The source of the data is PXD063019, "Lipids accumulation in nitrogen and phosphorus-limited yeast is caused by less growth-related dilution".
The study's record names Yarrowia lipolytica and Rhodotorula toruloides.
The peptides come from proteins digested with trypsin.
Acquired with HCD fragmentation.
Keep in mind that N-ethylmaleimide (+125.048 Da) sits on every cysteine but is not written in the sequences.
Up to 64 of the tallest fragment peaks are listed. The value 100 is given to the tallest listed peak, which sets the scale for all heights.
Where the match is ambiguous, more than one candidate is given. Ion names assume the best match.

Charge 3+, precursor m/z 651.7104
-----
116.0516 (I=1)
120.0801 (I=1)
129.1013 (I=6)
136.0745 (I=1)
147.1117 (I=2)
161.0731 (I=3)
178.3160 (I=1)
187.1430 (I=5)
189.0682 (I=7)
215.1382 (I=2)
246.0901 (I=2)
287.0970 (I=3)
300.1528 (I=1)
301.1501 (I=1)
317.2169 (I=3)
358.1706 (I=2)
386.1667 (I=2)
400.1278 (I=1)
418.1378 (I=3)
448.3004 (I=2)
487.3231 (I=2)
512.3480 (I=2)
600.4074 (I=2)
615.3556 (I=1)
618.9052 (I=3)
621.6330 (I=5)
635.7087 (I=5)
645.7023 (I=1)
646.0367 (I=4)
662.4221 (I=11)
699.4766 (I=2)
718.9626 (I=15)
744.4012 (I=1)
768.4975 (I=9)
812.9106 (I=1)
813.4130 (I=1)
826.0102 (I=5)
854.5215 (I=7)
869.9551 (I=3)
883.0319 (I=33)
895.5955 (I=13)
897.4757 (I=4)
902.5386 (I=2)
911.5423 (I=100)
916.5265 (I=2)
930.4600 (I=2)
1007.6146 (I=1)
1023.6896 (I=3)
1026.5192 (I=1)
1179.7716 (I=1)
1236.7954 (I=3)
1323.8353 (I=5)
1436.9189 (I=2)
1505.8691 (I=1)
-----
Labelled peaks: y20++ at 911.5423 | y19++ at 883.0319 | y15++ at 718.9626 | y9 at 895.5955 | y14++ at 662.4221 | y16++ at 768.4975 | b2 at 189.0682 | y18++ at 854.5215 | y1-H2O at 129.1013 | y14 at 1323.8353 | y17++ at 826.0102 | precursor-NH3+++ at 646.0367 | y10 at 1023.6896 | y3 at 317.2169 | y13 at 1236.7954 | a2 at 161.0731 | y13++ at 618.9052 | b5 at 418.1378 | internal-GGGD at 287.0970 | y20-H2O++ at 902.5386 | y6 at 600.4074 | y5 at 487.3231 | y7 at 699.4766 | y9++ at 448.3004 | y15 at 1436.9189 | y10++ at 512.3480 | b3 at 246.0901 | y1 at 147.1117 | y12 at 1179.7716 | internal-SGGV at 301.1501 | b5-H2O at 400.1278 | precursor-H2O+++ at 645.7023
Candidates, best first: {"MGGGDVLSGGVKPVVLGIGLK": "99%"}
Cleavages seen: 16 of 20
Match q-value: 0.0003
Organism: Rhodotorula toruloides
Observed mass: 1952.109 Da